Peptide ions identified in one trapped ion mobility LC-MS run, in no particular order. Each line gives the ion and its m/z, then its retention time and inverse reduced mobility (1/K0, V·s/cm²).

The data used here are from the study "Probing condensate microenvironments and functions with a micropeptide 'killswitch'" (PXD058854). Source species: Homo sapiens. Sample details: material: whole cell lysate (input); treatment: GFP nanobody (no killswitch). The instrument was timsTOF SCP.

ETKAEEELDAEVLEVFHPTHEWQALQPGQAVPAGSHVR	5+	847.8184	51.1	1.070
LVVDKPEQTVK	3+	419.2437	17.3	0.756
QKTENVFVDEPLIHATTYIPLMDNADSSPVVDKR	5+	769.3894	50.8	1.000
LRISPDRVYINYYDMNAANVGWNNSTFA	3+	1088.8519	49.3	1.076
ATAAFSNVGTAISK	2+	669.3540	29.0	0.989
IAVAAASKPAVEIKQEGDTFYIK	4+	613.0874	36.6	0.954
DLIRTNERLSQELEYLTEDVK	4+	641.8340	51.4	0.862
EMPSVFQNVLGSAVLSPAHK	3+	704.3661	52.9	0.950
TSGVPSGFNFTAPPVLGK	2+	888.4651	47.2	1.100
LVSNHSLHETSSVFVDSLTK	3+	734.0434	34.5	0.947
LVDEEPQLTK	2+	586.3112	22.6	0.891
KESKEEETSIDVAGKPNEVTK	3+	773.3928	16.6	1.047
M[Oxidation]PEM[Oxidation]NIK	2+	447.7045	24.3	0.780
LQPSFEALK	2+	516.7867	32.1	0.880
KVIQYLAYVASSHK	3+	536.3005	32.6	0.816
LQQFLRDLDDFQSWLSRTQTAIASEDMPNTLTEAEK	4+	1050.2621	62.3	1.034
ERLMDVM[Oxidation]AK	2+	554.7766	25.3	0.887
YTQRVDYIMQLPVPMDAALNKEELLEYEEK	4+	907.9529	53.4	0.951
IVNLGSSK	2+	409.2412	16.4	0.742
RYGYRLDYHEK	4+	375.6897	15.8	0.702
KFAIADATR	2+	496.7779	14.8	0.837
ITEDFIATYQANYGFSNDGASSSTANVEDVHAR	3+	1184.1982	41.8	1.133
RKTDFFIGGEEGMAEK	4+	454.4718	28.4	0.768
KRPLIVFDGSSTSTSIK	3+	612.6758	29.6	0.890
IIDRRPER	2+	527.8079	11.0	0.884
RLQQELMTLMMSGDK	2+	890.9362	44.8	1.128
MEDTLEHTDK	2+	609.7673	13.2	0.939
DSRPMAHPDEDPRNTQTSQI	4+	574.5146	18.4	0.864
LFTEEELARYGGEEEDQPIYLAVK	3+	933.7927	46.3	1.027
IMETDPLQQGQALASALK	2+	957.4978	47.1	1.167
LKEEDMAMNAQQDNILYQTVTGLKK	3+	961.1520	43.7	1.149
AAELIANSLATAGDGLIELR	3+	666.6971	54.9	0.960
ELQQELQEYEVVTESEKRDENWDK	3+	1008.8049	38.9	1.060